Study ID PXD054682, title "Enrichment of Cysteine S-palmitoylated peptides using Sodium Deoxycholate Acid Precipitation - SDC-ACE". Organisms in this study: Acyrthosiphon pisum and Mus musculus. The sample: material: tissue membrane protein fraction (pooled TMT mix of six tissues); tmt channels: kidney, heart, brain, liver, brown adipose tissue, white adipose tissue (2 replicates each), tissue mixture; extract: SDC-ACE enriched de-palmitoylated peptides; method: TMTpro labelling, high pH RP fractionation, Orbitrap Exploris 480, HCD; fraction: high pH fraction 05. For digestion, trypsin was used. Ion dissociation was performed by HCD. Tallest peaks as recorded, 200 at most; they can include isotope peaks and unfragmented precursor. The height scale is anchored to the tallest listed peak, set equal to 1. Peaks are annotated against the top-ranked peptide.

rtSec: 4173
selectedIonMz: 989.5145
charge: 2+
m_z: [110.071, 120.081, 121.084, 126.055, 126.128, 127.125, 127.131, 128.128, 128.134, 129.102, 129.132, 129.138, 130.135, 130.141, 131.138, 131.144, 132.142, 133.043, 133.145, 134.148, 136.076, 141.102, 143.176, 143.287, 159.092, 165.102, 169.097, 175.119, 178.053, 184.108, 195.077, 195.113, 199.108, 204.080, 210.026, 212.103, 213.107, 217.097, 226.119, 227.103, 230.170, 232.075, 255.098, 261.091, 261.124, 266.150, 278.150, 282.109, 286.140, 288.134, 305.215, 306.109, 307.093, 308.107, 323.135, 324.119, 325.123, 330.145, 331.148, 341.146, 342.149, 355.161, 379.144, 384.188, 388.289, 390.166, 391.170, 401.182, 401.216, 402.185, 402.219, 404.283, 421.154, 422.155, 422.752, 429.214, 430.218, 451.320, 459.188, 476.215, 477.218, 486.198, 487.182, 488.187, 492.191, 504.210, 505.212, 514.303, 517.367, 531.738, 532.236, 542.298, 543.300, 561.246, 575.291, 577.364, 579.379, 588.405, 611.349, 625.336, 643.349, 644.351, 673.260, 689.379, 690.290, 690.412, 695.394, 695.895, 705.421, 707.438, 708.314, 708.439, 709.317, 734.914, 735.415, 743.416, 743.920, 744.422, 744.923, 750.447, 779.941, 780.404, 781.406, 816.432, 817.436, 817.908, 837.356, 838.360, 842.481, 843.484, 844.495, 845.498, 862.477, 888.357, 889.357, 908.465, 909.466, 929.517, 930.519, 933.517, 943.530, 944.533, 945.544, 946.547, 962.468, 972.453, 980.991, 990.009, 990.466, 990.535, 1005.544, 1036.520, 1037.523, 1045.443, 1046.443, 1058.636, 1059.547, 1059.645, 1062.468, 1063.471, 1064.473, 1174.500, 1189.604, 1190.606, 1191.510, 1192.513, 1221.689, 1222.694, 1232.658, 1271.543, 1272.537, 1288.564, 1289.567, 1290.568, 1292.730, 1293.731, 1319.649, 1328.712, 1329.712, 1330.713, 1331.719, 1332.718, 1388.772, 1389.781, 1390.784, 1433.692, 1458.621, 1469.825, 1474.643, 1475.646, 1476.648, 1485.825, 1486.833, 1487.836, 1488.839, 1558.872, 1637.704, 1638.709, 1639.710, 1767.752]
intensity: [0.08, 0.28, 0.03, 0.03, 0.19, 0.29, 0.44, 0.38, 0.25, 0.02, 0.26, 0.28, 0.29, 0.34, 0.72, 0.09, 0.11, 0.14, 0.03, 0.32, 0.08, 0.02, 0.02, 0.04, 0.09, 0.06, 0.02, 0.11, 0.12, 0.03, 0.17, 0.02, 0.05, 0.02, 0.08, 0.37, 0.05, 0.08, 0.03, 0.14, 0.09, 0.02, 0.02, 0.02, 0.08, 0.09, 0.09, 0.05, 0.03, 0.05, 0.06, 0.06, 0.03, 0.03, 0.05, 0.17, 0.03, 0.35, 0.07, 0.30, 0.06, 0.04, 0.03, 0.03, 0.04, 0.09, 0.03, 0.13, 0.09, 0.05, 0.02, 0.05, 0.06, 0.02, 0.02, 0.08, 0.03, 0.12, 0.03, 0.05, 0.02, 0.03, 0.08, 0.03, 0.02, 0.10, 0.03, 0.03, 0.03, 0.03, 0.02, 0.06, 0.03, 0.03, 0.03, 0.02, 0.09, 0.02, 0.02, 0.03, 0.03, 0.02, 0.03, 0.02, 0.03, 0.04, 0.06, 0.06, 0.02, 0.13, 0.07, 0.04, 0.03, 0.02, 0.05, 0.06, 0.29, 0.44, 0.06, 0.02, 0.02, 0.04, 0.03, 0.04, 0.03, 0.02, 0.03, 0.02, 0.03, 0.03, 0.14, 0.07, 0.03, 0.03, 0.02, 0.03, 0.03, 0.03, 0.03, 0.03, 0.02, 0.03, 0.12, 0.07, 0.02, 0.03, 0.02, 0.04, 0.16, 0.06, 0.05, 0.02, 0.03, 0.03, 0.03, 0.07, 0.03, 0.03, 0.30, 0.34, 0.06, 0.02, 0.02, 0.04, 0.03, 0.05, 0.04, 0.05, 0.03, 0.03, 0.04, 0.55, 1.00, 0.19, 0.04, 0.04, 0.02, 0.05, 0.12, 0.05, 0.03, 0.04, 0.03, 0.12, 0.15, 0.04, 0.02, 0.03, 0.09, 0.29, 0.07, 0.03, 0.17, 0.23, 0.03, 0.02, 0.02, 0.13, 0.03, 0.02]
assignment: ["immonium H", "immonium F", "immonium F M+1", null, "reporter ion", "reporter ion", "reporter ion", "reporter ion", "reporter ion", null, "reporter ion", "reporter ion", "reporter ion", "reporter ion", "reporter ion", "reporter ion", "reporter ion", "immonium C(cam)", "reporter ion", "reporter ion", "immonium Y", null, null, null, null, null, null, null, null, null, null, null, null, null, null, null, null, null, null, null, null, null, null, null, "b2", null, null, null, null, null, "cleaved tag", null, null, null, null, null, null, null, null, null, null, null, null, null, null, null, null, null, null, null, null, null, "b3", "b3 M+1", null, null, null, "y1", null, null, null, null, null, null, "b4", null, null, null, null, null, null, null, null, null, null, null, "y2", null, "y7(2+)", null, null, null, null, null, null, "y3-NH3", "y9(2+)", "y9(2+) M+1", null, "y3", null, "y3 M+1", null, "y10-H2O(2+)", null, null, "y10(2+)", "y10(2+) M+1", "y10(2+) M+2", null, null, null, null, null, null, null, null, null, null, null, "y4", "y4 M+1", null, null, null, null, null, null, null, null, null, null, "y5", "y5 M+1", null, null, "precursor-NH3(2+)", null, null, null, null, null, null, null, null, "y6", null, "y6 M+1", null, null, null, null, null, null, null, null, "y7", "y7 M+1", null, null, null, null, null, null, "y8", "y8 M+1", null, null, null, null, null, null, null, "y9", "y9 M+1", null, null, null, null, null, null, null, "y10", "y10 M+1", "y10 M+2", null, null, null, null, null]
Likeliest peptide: (ac)-AFC(cam)APPAYLTHQQK(tmtpro) [99%]
PTMs: acetylation on the N-terminus, carbamidomethylation on C3 and a TMTpro tag on K14
Chemical formula: C84[13C]7H137N21[15N]2O24S
Theoretical neutral mass: 1977.0103 Da
Cleavages seen: 12 of 13
Residues whose order the peaks leave open: A1-F2